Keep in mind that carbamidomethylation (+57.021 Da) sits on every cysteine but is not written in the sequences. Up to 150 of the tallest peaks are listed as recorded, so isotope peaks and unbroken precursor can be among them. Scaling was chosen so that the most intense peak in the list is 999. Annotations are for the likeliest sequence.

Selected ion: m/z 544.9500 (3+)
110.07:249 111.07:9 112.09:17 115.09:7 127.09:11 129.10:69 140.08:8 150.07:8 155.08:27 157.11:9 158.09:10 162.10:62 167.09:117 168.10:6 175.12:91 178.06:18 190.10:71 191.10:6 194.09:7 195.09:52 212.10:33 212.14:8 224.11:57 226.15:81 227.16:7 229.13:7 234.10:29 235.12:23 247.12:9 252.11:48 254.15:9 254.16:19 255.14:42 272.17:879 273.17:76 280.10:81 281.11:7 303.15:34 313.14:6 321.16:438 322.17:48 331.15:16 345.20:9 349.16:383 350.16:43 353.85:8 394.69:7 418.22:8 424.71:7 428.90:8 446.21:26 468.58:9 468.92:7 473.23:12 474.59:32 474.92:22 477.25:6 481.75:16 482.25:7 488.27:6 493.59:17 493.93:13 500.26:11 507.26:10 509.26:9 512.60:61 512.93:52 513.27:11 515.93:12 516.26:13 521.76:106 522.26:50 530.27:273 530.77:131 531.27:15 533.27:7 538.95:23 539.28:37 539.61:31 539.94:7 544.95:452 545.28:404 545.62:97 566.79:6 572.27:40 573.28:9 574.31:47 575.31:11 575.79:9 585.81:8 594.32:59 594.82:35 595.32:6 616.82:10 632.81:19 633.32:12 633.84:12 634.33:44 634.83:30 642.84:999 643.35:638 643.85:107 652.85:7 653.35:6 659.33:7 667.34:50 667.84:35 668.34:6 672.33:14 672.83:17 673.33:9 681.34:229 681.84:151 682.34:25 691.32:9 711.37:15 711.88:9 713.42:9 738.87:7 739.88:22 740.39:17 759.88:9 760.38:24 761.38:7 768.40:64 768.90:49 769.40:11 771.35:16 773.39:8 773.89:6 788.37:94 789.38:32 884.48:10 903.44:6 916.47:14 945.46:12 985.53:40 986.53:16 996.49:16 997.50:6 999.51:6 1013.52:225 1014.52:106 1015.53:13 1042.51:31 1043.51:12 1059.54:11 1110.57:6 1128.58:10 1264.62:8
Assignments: 642.84 y12(2+), 272.17 y2, 643.35 y12(2+) isotope, 544.95 precursor(3+), 321.16 a4, 545.28 precursor(3+) isotope, 349.16 b4, 530.27 y10(2+), 110.07 immonium H, 681.34 b14(2+), 681.84 b14(2+) isotope, 530.77 y10(2+) isotope, 167.09 GH-CO internal, 643.85 y12(2+) 2nd isotope, 521.76 y10-NH3(2+), 545.62 precursor(3+) 2nd isotope, 175.12 y1, 226.15 PK internal, 273.17 y2 isotope, 768.40 y15(2+), 512.60 y15(3+), 594.32 y11(2+), 195.09 GH internal, 512.93 y15(3+) isotope, 522.26 y10-NH3(2+) isotope, 768.90 y15(2+) isotope, 252.11 GGH internal, 322.17 a4 isotope, 574.31 b6, 634.33 y12-NH3(2+), 350.16 b4 isotope, 255.14 y2-NH3, 572.27 y6, 539.28 precursor-NH3(3+), 594.82 y11(2+) isotope, 212.10 b3, 474.59 y13(3+), 539.61 precursor-NH3(3+) isotope, 1042.51 y10-NH3, 634.83 y12-NH3(2+) isotope, 155.08 b2, 446.21 b5, 682.34 b14(2+) 2nd isotope, 538.95 precursor-H2O(3+), 235.12 HP internal, 474.92 y13(3+) isotope, 739.88 y14(2+), 254.16 y2-H2O, 112.09 immonium R-NH3, 493.59 y14(3+), 672.83 b14-NH3(2+), 740.39 y14(2+) isotope, 481.75 y9(2+), 331.15 b4-H2O, 711.37 y13(2+), 531.27 y10(2+) 2nd isotope, 672.33 b14-H2O(2+), 493.93 y14(3+) isotope, 945.46 y9-NH3, 633.84 y12-H2O(2+), 473.23 y9-NH3(2+), 1043.51 y10-NH3 isotope, 575.31 b6 isotope, 769.40 y15(2+) 2nd isotope, 1059.54 y10, 513.27 y15(3+) 2nd isotope, 127.09 a2, 616.82 b13(2+), 158.09 y1-NH3, 673.33 b14-NH3(2+) isotope, 713.42 PKPPHR internal, 711.88 y13(2+) isotope, 157.11 y1-H2O, 759.88 y15-NH3(2+), 573.28 y6 isotope, 111.07 immonium H isotope, 585.81 y11-NH3(2+), 418.22 a5, 424.71 y8-NH3(2+), 194.09 b3-H2O, 227.16 PK internal isotope, 539.94 precursor-NH3(3+) 2nd isotope, 482.25 y9(2+) isotope, 488.27 PPHR internal, 595.32 y11(2+) 2nd isotope, 168.10 GH-CO internal isotope
Likeliest peptide: PGGHPKPPHRGGGEPR (0.99)
Matched intensity: 84%
From protein: Splicing factor, proline- and glutamine-rich (SFPQ, P23246)
Location: 227-242
Species: Homo sapiens
Residues the ladder does not order: P8-R10

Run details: Sample from Homo sapiens. Peptide fragmentation: HCD.